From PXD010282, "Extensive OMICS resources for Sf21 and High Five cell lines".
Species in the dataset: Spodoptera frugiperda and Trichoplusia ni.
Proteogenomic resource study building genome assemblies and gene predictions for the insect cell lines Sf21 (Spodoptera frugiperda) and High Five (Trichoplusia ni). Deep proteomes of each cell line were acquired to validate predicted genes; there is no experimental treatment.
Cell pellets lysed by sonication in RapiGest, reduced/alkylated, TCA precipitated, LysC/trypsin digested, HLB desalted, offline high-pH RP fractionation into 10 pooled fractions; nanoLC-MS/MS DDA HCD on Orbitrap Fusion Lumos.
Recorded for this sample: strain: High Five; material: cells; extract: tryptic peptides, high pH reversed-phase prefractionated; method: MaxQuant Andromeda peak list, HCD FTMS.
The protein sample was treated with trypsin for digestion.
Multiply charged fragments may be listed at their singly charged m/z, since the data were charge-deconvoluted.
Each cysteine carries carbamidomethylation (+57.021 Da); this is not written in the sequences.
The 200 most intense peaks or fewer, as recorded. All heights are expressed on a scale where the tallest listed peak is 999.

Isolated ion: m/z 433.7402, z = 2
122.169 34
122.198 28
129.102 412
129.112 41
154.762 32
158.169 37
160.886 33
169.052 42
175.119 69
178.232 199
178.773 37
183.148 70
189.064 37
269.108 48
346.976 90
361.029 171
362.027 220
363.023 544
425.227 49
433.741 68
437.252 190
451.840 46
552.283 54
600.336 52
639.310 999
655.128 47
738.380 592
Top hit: KVSDYVR, probability 99%
PTMs: none; Calculated monoisotopic mass: 865.4658 Da; Cleavages seen: 5 of 6; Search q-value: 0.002; Neutral mass: 865.466 Da
Peak assignments:
129.112 → imm R
175.119 → y1
425.227 → precursor-NH3 2+
433.741 → precursor 2+
437.252 → y3
552.283 → y4
639.310 → y5
738.380 → y6